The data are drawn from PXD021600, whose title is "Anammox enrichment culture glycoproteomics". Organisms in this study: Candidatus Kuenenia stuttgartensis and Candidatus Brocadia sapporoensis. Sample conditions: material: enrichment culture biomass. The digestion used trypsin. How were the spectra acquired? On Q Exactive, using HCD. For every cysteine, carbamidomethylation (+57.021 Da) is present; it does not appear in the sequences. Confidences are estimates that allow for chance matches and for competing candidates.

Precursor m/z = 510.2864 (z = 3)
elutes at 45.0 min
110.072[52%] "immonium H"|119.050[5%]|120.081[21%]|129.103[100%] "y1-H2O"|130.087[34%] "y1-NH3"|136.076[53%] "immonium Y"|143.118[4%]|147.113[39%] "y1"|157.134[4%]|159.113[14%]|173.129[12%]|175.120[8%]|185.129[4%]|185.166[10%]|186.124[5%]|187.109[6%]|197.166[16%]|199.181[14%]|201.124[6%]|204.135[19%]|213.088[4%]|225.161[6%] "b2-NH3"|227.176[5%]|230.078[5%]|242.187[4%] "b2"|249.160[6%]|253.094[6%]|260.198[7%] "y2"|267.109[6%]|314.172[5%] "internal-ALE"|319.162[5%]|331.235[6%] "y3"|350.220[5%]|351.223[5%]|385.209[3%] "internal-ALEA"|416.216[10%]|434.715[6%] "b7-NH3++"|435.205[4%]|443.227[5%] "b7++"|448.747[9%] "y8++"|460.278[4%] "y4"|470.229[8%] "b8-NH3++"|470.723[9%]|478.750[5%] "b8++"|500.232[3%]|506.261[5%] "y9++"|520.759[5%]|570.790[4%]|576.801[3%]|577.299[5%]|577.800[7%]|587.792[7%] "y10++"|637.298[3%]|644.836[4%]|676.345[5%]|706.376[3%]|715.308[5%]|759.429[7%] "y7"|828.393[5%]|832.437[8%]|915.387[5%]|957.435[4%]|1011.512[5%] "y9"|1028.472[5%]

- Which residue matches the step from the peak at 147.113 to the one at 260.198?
  The distance between the peaks is 113.085, which fits the residue mass of leucine or isoleucine (L/I), 113.084.

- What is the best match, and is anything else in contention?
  {"KIIYDHDALEAIK": 0.99}

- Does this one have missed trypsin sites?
  Missed cleavage count: 1; located after K1.

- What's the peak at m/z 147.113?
  m/z: 147.113 | Ion: y1 | Description: the last residue (K), charge 1+

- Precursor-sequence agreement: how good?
  With a calculated m/z of 510.2838, the error comes to +5.0 ppm.

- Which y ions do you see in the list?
  y1, y2, y3, y4, y7, y8, y9 and y10.